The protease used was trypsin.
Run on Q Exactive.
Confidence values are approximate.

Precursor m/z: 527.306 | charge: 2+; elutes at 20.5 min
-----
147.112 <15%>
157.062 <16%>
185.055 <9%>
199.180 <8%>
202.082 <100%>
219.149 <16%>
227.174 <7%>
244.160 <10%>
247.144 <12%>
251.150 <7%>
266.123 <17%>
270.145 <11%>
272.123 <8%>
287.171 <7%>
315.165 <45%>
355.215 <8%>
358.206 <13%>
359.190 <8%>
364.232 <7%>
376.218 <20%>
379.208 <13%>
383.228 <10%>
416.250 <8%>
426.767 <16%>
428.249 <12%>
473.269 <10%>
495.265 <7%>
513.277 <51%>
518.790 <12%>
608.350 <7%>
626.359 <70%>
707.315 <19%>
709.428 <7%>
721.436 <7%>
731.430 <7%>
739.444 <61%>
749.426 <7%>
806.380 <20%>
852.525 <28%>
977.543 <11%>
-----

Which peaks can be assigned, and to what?
- 147.112: y1
- 376.218: y3
- 513.277: y4
- 626.359: y5
- 739.444: y6
- 852.525: y7
- 426.767: y7^2+
- 202.082: b2
- 315.165: b3
- 428.249: b4
- 358.206: y3-H2O
- 359.190: y3-NH3
- 495.265: y4-H2O
- 608.350: y5-H2O
- 721.436: y6-H2O
- 185.055: b2-NH3
- 287.171: a3
- 518.790: prec-NH3^2+
- 199.180: int LL-CO
- 227.174: int LL
- 251.150: int IH
- 266.123: int HQ
- 364.232: int LIH
- 379.208: int IHQ

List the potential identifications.
SNLLIHQTK
How sure: confident, 99%